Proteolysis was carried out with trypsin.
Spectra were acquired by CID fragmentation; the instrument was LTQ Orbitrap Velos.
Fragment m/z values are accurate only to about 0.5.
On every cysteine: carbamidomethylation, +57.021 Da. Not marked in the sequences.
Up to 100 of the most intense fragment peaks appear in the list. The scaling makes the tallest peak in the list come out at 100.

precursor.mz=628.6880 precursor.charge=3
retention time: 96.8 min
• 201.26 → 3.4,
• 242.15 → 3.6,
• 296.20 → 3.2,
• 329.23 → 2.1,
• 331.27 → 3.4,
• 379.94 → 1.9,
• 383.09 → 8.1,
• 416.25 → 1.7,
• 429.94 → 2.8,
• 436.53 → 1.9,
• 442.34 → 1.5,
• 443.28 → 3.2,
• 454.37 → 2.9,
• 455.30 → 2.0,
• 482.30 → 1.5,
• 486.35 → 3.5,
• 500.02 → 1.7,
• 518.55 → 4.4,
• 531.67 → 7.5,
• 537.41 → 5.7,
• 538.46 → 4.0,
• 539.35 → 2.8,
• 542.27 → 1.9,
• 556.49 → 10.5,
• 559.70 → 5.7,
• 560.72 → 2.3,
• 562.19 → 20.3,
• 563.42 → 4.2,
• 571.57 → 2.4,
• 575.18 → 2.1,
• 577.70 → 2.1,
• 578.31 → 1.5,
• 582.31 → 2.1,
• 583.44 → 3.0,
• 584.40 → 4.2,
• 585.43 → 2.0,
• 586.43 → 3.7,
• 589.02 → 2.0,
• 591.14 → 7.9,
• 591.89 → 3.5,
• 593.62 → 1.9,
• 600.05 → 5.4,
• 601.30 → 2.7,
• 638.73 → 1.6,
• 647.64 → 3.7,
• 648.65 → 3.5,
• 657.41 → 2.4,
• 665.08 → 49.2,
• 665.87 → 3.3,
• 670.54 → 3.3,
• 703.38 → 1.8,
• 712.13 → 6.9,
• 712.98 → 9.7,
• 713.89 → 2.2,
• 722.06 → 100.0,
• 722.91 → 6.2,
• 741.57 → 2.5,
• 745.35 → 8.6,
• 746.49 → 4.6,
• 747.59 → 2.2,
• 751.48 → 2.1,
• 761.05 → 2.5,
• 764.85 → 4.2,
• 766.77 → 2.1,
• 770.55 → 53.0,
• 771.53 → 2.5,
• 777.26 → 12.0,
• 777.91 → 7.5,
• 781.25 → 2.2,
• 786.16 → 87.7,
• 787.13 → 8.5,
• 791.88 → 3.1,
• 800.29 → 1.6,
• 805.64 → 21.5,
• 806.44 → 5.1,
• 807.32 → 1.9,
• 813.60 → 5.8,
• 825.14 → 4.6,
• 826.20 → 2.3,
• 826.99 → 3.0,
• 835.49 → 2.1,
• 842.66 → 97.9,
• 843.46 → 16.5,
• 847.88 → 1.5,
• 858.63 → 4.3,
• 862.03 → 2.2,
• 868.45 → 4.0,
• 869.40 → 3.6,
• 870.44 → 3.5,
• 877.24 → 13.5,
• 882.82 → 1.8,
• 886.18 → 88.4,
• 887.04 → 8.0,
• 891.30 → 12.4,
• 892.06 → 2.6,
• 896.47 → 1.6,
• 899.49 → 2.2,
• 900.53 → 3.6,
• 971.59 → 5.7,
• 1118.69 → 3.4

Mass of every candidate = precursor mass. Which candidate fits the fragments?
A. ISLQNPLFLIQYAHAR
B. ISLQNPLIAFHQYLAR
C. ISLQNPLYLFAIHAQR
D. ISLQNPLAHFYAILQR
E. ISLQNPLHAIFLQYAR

A

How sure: 0.99
Identified fragments: 722.06 -> y12++ | 842.66 -> y14++ | 886.18 -> y15++ | 786.16 -> y13++ | 665.08 -> y11++ | 562.19 -> y14+++ | 877.24 -> y15-H2O++ | 556.49 -> b5 | 745.35 -> y6 | 383.09 -> y3 | 971.59 -> y8 | 746.49 -> y6 13C | 486.35 -> y8++ | 1118.69 -> y9 | 201.26 -> b2 | 454.37 -> y4